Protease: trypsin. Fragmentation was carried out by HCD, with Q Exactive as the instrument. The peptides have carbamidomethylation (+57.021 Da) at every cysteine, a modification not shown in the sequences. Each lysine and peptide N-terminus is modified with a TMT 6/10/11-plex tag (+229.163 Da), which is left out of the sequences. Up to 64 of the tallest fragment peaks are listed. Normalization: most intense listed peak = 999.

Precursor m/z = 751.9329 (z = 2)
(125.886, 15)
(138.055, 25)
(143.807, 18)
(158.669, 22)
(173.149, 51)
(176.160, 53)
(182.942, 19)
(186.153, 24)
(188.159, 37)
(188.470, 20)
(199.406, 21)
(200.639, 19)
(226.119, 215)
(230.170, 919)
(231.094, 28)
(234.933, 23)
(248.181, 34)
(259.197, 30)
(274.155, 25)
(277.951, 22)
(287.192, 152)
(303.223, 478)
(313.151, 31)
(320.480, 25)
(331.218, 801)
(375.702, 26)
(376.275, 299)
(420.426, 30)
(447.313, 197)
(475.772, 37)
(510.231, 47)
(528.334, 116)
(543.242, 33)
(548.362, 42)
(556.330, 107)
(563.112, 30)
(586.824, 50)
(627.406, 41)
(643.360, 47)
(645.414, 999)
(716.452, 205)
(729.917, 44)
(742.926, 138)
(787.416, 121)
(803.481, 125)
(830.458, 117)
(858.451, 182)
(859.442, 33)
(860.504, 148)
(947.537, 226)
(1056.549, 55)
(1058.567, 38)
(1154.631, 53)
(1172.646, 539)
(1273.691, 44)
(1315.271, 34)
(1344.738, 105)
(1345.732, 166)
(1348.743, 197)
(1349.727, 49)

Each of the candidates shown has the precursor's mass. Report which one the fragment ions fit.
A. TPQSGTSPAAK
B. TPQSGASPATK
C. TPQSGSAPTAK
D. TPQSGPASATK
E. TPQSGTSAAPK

(C)

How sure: 0.99
Explained peaks:
* 226.119 = int(PQ)
* 230.170 = tag ion
* 303.223 = a1
* 313.151 = int(PQS)
* 331.218 = b1
* 376.275 = y1
* 447.313 = y2
* 528.334 = a3
* 548.362 = y3
* 556.330 = b3
* 586.824 = y10++
* 627.406 = y4-H2O
* 643.360 = b4
* 645.414 = y4
* 716.452 = y5
* 742.926 = precursor-H2O++
* 787.416 = b6
* 803.481 = y6
* 830.458 = a7
* 858.451 = b7
* 860.504 = y7
* 947.537 = y8
* 1056.549 = b9
* 1058.567 = y9-NH3
* 1154.631 = y10-H2O
* 1172.646 = y10